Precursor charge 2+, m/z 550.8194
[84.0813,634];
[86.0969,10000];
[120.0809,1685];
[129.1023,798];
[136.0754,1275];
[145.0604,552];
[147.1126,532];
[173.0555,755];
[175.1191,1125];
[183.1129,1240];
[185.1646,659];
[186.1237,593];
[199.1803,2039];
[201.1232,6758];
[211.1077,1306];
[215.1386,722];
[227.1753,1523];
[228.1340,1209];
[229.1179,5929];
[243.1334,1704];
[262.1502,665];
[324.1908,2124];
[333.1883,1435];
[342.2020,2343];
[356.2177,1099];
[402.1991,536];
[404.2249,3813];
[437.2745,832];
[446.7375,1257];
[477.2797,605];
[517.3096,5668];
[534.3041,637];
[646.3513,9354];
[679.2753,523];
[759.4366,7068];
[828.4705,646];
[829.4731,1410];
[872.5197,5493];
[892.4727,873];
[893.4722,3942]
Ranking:
1. EVLLELAASR (confidence 99%)
PTMs: none
Molecular formula: C48H85N13O16
Backbone bonds with an ion: 8 of 9
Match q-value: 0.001
Protein match: Transcription initiation factor TFIID subunit 9 (TAF9, Q9SYH2)
Protein positions: 87-96
Neutral mass: 1099.624 Da
Order taken from the database: E1-V2
Annotation:
y1 +R: 175.1191
y2 +S: 262.1502
y3 +A: 333.1883
y4 +A: 404.2249
y5 +L: 517.3096
y6 +E: 646.3513
y7 +L: 759.4366
y8 +L: 872.5197
b2 +EV: 229.1179
b3 +L: 342.2020
b2-18: 211.1077
b3-18: 324.1908
b4-18: 437.2745
a2: 201.1232
LL-28 internal: 199.1803
LE-28 internal: 215.1386
LL internal: 227.1753
LE internal: 243.1334
LLE internal: 356.2177
imm. L/I: 86.0969

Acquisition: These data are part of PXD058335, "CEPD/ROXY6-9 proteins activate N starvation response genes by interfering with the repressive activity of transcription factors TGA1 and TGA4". Sample origin: Arabidopsis thaliana. Proteolytic enzyme: trypsin. Data were collected on Q Exactive HF. Fragment m/z values are singly charged equivalents where a charge could be assigned, and as recorded otherwise.